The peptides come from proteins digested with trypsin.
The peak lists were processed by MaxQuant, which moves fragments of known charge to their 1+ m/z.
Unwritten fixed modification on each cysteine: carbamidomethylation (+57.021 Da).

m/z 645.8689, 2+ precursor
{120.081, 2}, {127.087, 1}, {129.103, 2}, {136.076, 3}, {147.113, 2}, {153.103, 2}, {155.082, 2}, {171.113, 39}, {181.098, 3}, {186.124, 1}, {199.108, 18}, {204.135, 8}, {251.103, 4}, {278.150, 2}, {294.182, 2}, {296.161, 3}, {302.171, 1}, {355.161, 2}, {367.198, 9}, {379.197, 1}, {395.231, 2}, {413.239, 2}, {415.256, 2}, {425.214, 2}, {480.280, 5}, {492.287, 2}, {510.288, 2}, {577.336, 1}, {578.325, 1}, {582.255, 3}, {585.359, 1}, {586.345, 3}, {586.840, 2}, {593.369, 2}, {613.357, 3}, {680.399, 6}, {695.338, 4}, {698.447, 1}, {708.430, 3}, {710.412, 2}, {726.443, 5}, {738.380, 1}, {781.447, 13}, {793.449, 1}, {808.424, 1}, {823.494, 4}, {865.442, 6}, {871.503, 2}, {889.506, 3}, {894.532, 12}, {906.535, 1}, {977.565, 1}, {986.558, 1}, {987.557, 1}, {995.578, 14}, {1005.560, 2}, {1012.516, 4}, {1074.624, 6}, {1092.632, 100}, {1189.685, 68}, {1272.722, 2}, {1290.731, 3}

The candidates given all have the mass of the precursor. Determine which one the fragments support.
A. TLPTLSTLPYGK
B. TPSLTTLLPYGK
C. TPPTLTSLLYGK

C - TPPTLTSLLYGK. The b and y ions that match come to 7 for A, 7 for B and 14 for C.

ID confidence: 0.99
Peak identities:
  1092.632 y10
  1189.685 y11
  171.113 a2
  199.108 b2
  995.578 y9
  781.447 y7
  894.532 y8
  367.198 y3
  204.135 y2
  1074.624 y10-H2O
  680.399 y6
  480.280 y4
  613.357 internal PTLTSL
  136.076 imm(Y)
  586.345 y11-H2O(2+)
  181.098 b2-H2O
  1290.731 p
  296.161 b3
  413.239 internal PTLT
  278.150 b3-H2O
  147.113 y1
  129.103 y1-H2O
  492.287 b5-H2O
  593.369 y5
  510.288 b5
  415.256 internal LTSL
  186.124 y2-H2O
  793.449 b8-H2O
  379.197 b4-H2O
  906.535 b9-H2O
  302.171 internal LTS
  977.565 y9-H2O